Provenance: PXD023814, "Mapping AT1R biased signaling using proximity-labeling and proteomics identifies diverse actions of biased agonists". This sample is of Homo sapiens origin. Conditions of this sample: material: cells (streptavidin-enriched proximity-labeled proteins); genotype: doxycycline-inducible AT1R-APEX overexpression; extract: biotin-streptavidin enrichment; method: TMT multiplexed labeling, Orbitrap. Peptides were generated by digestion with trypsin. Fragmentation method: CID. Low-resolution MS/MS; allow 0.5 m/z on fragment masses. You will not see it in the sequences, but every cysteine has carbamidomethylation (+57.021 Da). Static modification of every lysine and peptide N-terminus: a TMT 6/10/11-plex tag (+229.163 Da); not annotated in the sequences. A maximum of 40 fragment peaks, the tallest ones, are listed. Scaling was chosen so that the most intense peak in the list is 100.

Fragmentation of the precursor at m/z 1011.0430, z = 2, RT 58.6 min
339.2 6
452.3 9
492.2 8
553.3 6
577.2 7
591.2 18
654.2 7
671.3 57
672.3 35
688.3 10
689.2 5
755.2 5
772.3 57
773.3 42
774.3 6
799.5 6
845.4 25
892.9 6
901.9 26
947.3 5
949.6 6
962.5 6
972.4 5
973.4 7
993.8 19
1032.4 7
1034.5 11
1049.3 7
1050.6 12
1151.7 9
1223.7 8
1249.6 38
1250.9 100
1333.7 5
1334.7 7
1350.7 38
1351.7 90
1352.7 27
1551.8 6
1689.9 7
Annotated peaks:
654.2: y6-NH3+
671.3: y6+
688.3: b5+
689.2: b5+ iso1
755.2: y7-NH3+
772.3: y7+
972.4: y9+
1032.4: b8-NH3+
1049.3: b8+
1249.6: b10+
1350.7: b11+
Peptide: LSGSNPYTTVTPQIINS (75%)
Neutral mass: 2020.071 Da